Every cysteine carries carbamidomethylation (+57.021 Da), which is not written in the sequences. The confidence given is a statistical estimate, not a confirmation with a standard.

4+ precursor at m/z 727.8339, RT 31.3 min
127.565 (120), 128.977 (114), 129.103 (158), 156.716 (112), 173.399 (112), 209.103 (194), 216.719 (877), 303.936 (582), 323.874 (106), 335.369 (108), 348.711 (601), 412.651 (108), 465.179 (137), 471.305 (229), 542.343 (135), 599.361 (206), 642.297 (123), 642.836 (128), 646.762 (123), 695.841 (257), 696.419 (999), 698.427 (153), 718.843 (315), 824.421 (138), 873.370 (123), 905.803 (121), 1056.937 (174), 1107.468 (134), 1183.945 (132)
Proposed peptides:
1. AHTESCSCSLQQSPHADNTTPGAPARK	60%
Precursor neutral mass: 2907.306 Da
Peaks accounted for: 129.103 (y1-H2O) | 209.103 (b2) | 348.711 (y7 2+) | 471.305 (y4) | 542.343 (y5) | 599.361 (y6) | 696.419 (y7) | 824.421 (y16 2+)

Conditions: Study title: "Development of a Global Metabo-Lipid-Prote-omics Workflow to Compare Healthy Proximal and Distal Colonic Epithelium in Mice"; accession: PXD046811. This sample is of Mus musculus origin. Sample conditions: genotype: wild type; health: healthy. Proteolysis: trypsin. Instrument = Q Exactive HF-X; fragmentation = HCD.